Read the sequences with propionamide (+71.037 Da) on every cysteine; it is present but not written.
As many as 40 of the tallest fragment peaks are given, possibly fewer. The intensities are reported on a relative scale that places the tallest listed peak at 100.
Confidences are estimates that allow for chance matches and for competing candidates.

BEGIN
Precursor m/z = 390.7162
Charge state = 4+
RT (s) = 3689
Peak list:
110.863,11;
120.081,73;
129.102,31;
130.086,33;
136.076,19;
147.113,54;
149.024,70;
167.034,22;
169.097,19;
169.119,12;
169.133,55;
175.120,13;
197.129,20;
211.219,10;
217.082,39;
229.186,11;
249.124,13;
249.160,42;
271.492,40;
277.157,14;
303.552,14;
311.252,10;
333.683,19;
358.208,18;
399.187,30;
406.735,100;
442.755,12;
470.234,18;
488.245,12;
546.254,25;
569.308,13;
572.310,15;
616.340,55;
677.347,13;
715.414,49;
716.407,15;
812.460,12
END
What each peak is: 147.113 y1 +K | 616.340 y5 | 715.414 y6 +V | 358.208 y6++ | 812.460 y7 +P | 406.735 y7++ | 271.492 y7+++ | 217.082 b2 +SE | 677.347 b6 | 129.102 y1-H2O | 130.086 y1-NH3 | 399.187 b4-H2O | 546.254 b5-H2O | 169.097 int. AP | 169.133 int. PV-CO | 197.129 int. PV | 249.124 int. TF | 470.234 int. TRPD | 120.081 Imm-F
Assignment: SEVTFLAPVTRPDK
Certainty: 0.90
Mods: none
Chemical formula: C70H114N18O22
Mass error: +0.1 ppm
Intensity explained: 68%
Bond coverage: 6 of 13
Observed mass: 1558.836 Da

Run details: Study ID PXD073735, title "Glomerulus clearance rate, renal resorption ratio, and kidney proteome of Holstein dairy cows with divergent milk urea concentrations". organism=Bos taurus. Sample details: strain: German Holstein; material: kidney cortex and medulla; medium: total mixed ration, 15% crude protein. The enzyme used for digestion was trypsin. The spectra were recorded on Q Exactive HF.